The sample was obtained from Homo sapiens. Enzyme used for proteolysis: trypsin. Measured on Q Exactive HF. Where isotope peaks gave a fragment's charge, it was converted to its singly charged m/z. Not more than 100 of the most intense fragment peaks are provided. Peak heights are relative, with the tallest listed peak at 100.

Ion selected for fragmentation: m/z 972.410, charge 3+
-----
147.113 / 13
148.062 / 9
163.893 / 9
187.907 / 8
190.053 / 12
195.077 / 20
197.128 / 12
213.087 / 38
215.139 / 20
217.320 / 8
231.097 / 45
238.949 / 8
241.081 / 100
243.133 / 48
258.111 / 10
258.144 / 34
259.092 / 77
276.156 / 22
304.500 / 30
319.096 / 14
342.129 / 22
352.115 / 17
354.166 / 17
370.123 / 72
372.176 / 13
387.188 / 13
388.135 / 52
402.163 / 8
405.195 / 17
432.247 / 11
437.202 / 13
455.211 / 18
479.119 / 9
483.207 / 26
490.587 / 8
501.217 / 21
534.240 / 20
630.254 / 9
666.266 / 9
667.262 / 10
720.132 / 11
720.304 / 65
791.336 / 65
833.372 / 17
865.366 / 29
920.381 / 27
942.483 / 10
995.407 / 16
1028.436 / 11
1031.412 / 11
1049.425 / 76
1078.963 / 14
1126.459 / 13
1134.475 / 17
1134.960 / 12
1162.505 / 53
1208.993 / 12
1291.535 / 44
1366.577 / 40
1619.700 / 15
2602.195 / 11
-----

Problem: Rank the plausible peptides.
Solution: EEELEETGNQHNDVEIEEAGEEEEK
Est. probability: 99%

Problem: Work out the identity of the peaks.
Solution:
147.113  y1
215.139  int. EL-28
231.097  a2
241.081  b2-18
243.133  int. EL
258.144  y2-18
259.092  b2
276.156  y2
354.166  int. EEL-18
370.123  b3-18
372.176  int. EEL
387.188  y3-18
388.135  b3
402.163  int. ETGN
405.195  y3
483.207  b4-18
501.217  b4
534.240  y4
630.254  b5
720.304  y6
791.336  y7
920.381  y8
1028.436  y18^2+
1031.412  b9
1049.425  y9
1078.963  y19^2+
1134.475  y20-18^2+
1134.960  y20-17^2+
1162.505  y10
1291.535  y11
1619.700  y14

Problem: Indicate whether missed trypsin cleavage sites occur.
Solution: Zero.

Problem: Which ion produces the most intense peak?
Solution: It is b2-18 at m/z 241.081: the first 2 residues (EE), charge 1+ after loss of water.

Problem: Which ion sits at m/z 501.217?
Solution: m/z 501.217 represents b4, namely the first 4 residues (EEEL), charge 1+.

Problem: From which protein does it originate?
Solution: Pinin (PNN, Q9H307), residues 316 to 340.